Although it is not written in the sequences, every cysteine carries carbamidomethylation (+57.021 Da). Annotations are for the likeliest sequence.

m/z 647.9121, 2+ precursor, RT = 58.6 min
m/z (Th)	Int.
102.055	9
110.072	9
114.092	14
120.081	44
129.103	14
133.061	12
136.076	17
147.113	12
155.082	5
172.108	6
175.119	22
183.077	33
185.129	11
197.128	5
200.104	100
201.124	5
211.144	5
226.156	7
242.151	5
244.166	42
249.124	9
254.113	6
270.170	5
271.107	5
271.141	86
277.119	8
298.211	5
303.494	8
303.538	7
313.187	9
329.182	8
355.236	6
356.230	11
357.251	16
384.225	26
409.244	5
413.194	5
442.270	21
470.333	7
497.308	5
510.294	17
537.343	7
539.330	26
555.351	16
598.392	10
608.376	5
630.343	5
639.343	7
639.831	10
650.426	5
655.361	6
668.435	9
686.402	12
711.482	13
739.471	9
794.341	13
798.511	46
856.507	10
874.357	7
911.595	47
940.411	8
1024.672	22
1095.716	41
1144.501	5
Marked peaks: {"y1 +K": 147.11, "y2 +P": 244.17, "y3 +I": 357.25, "y4 +I": 470.33, "y5 +Q": 598.39, "y6 +I": 711.48, "y7 +S": 798.51, "y8 +L": 911.60, "y9 +L": 1024.67, "y10 +A": 1095.72, "b2 +AQ": 200.10, "b3 +A": 271.14, "b4 +L": 384.23, "b5 +L": 497.31, "y1-18": 129.10, "y2-18": 226.16, "b2-17": 183.08, "b3-17": 254.11, "a2": 172.11, "a4": 356.23, "internal AL": 185.13, "internal LS": 201.12, "internal IP": 211.14, "internal IQ": 242.15, "internal ALL": 298.21, "internal QAL": 313.19, "internal SIQ": 329.18, "internal IQI": 355.24, "internal LSIQ": 442.27}
Proposed peptide: AQALLSIQIIPK - confident, 99%
PTMs: none | Molecular formula: C60H107N15O16 | Calculated mass: 1293.8020 Da | Cleavages seen: 10 of 11 | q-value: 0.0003 | Measured neutral mass: 1293.810 Da

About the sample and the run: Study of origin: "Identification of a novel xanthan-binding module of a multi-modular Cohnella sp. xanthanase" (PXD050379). Taxonomy: Cohnella sp. Sample details: strain: 56 VKM B-36720; genome: JAZDQE000000000; material: culture supernatant (secretome); extract: in-gel tryptic digest. The enzyme used for digestion was trypsin. Fragmentation was carried out by HCD, with Q Exactive HF as the instrument.